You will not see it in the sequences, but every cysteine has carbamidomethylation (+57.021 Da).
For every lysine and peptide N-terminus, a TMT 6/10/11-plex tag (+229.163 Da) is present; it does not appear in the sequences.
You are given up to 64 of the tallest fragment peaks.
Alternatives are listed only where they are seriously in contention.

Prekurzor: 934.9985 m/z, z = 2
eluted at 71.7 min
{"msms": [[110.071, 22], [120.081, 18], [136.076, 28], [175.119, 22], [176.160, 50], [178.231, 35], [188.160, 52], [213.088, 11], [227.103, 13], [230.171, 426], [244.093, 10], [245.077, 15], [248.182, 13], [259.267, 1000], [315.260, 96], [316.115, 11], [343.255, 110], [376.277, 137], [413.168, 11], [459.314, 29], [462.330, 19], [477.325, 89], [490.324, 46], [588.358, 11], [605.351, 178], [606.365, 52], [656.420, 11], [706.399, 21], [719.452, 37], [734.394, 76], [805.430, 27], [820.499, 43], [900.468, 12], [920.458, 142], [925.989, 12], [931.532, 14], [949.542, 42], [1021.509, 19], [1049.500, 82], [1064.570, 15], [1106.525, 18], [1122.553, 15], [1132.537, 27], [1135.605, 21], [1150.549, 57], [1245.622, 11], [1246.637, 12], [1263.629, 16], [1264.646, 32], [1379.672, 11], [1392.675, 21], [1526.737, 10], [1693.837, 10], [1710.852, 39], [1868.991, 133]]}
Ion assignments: 120.081 imm F, 230.171 intact tag, 245.077 internal DE, 315.260 a1, 316.115 internal DEA, 343.255 b1, 376.277 y1, 459.314 y2-H2O, 462.330 a2, 477.325 y2, 490.324 b2, 588.358 y3-H2O, 605.351 b3, 606.365 y3, 706.399 a4, 719.452 y4, 734.394 b4, 805.430 b5, 820.499 y5, 920.458 b6, 925.989 precursor-H2O(2+), 931.532 y6-H2O, 949.542 y6, 1021.509 a7, 1049.500 b7, 1064.570 y7, 1122.553 a8, 1132.537 b8-H2O, 1135.605 y8, 1150.549 b8, 1245.622 b9-H2O, 1246.637 y9-H2O, 1263.629 b9, 1264.646 y9, 1379.672 y10, 1392.675 b10, 1526.737 y11, 1868.991 precursor
Potential peptides:
- LFDEADETLETK: firm, 99%
Formula: C77[13C]8H135N15[15N]2O29
Explained intensity: 61%
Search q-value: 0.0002
Protein match: Malonyl CoA-acyl carrier protein transacylase (fabD, P71019)
Measured neutral mass: 1867.982 Da
Residues the ladder does not order: none

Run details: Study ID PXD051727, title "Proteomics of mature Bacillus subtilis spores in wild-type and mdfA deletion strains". Species: Bacillus subtilis PY79. Sample conditions: strain: PY79; material: mature spores; extract: high pH reversed-phase peptide fraction; fraction: 1. Protease: trypsin. Instrument for these spectra: Orbitrap Fusion.